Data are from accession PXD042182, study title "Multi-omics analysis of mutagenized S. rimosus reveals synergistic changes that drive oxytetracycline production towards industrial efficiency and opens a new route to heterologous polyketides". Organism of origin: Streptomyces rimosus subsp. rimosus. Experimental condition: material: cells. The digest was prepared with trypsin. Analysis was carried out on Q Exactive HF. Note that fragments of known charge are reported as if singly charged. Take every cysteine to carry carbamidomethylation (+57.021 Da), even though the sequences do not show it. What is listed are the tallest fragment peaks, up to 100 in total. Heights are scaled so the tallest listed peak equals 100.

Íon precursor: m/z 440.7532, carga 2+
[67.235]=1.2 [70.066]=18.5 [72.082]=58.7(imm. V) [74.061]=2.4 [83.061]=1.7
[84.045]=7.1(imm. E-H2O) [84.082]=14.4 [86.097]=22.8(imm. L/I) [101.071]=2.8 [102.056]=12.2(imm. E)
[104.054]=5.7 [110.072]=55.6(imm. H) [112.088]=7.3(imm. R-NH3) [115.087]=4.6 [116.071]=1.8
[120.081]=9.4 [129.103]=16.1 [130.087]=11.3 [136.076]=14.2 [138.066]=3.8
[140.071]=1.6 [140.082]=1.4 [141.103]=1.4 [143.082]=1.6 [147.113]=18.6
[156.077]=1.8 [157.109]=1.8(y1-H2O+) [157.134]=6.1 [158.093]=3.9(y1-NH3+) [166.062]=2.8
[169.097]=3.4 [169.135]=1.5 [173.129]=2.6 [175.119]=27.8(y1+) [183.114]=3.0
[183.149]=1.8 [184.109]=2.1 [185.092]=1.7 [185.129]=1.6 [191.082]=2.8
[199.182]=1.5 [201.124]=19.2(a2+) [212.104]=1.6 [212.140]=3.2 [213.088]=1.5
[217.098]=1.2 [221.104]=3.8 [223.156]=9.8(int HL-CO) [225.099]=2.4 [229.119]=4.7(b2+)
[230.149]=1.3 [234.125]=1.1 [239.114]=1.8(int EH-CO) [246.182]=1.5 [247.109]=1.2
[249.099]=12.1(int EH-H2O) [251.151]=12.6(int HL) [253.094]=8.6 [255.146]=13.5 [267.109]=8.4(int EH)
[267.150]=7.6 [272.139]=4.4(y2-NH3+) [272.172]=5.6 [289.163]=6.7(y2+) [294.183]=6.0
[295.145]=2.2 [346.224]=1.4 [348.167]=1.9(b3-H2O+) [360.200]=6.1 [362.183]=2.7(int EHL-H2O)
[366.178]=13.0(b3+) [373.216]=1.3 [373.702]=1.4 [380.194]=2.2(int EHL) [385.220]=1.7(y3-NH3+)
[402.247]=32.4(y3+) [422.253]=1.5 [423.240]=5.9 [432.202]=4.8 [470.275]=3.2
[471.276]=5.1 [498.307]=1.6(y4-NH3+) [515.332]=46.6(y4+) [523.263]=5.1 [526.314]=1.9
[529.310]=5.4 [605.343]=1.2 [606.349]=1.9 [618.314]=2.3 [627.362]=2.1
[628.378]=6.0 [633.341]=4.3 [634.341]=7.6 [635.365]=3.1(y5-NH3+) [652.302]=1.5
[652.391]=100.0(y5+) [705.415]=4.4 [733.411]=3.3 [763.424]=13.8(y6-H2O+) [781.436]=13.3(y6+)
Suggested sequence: VEHLLNR (confident, 99%)
Theoretical neutral mass: 879.4926 Da
Bond coverage: 6 of 6
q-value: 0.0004
Organism: Streptomyces rimosus